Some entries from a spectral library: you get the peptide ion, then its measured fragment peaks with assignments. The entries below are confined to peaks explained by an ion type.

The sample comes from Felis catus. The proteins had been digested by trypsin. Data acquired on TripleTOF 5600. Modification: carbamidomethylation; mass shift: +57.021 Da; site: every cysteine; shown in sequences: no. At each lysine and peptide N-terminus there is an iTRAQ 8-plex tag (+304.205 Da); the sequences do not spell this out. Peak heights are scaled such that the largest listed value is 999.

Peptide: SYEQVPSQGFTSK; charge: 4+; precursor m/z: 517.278
136.08 582 imm. Y
305.21 479 tag ion
392.25 376 b1
451.31 999 y1
538.35 575 y2
555.31 859 b2
639.41 404 y3
684.35 719 b3
812.42 411 b4
Reliability: 99%

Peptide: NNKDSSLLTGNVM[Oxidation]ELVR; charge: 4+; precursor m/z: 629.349
175.12 653 y1
387.27 382 y3
419.26 598 b1
498.30 232 y4-H2O
516.31 550 y4
533.31 286 b2
584.33 209 b5^2
599.35 999 y5-CH4SO
663.35 383 y5
684.39 334 b7^2
869.49 373 y8-CH4SO
1034.53 200 y9
1080.62 595 b4
1226.69 409 a6
1236.67 643 b6-H2O
1254.68 546 b6
Reliability: 99%

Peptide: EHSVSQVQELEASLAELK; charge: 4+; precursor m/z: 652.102
434.25 219 b1
451.31 726 y1
564.40 525 y2
600.31 194 b8^2
693.45 337 y3
757.40 297 b4
764.49 192 y4
844.44 215 b5
954.50 296 b6-H2O
972.51 349 b6
1071.58 297 b7
1328.67 999 b9
1570.78 306 b11
Reliability: 90%

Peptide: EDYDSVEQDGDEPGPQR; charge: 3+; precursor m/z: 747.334
136.07 99 imm. Y
175.12 162 y1
380.19 136 PGPQ internal
383.21 87 y3-NH3
434.26 212 b1
440.23 87 y4-NH3
457.26 173 y4
537.28 251 y5-NH3
554.30 999 y5
684.35 161 a3
712.36 136 b3
827.38 187 b4
855.40 210 y8
896.41 173 b5-H2O
970.43 251 y9
985.48 140 a6
995.47 205 b6-H2O
1013.46 149 b6
1227.52 136 y11
Reliability: 99%